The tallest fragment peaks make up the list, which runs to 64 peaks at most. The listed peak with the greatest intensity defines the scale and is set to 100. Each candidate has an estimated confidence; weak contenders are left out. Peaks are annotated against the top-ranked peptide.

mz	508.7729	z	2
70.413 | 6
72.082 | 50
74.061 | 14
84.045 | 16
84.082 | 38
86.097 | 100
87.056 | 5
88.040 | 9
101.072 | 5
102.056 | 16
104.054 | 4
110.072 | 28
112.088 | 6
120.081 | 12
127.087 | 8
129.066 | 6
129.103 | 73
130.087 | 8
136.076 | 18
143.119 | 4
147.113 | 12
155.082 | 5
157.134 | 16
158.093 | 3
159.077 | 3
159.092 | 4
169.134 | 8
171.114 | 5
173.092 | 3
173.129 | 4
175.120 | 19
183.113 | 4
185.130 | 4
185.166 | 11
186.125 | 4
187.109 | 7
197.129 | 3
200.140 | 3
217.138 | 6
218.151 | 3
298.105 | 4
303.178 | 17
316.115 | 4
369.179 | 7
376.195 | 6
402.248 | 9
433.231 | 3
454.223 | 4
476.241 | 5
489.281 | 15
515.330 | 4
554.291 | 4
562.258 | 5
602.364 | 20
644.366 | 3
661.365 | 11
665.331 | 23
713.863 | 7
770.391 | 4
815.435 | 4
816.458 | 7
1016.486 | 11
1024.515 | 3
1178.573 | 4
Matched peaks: 175.120 -> y1+, 376.195 -> y3+, 489.281 -> y4+, 602.364 -> y5+, 816.458 -> y7+, 316.115 -> b3+, 158.093 -> y1-NH3+, 298.105 -> b3-H2O+, 102.056 -> a1+, 173.092 -> a2+, 72.082 -> imm. V, 84.045 -> imm. E-H2O, 86.097 -> imm. L/I, 87.056 -> imm. N, 88.040 -> imm. D, 112.088 -> imm. R-NH3
Best candidate: EADVIISNR
Match probability: 99%
Formula: C42H73N13O16; Monoisotopic mass: 1015.5298 Da; Mass error: +1.4 ppm; Share of listed intensity explained: 38%; Bond coverage: 6 of 8; Residues the ladder does not order: E1-A2, S7-N8

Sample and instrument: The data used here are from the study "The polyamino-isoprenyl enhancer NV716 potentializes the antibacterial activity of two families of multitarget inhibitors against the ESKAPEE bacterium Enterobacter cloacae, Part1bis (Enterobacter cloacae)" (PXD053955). Species sampled: Enterobacter cloacae. Protease used: trypsin. Note that the instrument was Q Exactive Plus. Fragments with a clear isotope pattern were recalculated as singly charged ions.